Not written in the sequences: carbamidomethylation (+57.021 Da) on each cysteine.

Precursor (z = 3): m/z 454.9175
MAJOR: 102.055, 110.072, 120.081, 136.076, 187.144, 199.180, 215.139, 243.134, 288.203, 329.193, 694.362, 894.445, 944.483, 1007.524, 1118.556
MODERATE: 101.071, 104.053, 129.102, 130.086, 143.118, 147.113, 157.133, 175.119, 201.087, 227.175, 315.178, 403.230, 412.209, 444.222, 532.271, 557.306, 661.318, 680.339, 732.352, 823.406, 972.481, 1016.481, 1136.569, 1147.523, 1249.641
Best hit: ILELAEHLDGPR (confident, 99%)
Calculated mass: 1361.7303 Da
Bond coverage: 10 of 11
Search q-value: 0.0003
Source protein: CN hydrolase domain-containing protein (NEMVEDRAFT_v1g199437, A7RMU0)
Position in protein: 58-69
Species: Nematostella vectensis
Assigned peaks:
175.12	y1
329.19	y3
444.22	y4
557.31	y5
694.36	y6
823.41	y7
412.21	y7++
894.45	y8
1007.52	y9
1136.57	y10
1249.64	y11
227.18	b2
1118.56	y10-H2O
199.18	a2
201.09	internal-AE
215.14	internal-LE-CO
243.13	internal-LE
102.06	imm E
110.07	imm H

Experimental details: The analysed material came from Nematostella vectensis. The digest was prepared with trypsin. Which instrument? Q Exactive. Processing: isotope clusters collapsed and converted to charge 1; other peaks left as measured.